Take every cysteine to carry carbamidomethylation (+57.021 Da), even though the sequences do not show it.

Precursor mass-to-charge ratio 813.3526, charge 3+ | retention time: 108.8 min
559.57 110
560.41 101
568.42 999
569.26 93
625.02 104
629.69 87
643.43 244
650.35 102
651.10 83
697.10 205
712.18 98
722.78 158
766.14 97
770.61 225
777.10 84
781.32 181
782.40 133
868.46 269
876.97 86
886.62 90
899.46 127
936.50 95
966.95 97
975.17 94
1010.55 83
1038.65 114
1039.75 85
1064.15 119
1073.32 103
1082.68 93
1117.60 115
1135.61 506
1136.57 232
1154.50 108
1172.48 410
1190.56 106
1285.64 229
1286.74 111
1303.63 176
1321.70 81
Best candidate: MYSVN(-17.03)GYTFGSLPGLSMCAEDR
How sure: 0.35
Competing matches: none close
Observed mass: 2437.036 Da
Annotation: y10++ (568.42), y11++ (625.02), b12-H2O++ (643.43), y5 (650.35), y13++ (697.10), y14++ (770.61), b15-H2O++ (777.10), y6 (781.32), y7 (868.46), b8 (899.46), b18++ (975.17), b19++ (1010.55), y9 (1038.65), y9 13C (1039.75), y10-H2O (1117.60), y10 (1135.61), y10 13C (1136.57), b11-H2O (1172.48), b11 (1190.56), b12-H2O (1285.64), b12-H2O 13C (1286.74), b12 (1303.63)

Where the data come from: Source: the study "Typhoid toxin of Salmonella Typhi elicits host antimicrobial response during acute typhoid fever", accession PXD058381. organism=Homo sapiens. Plasma immunodepleted of 14 abundant proteins (MARS-14), acetone precipitated, S-Trap trypsin digestion; nanoLC (125 min gradient, C18) on Orbitrap Elite, label-free quantification with MaxQuant. Sample conditions: material: blood plasma, immunodepleted of 14 abundant proteins. Digest: trypsin. The measurements used LTQ Orbitrap Elite as the mass spectrometer and CID for fragmentation. Fragment m/z values are accurate only to about 0.5.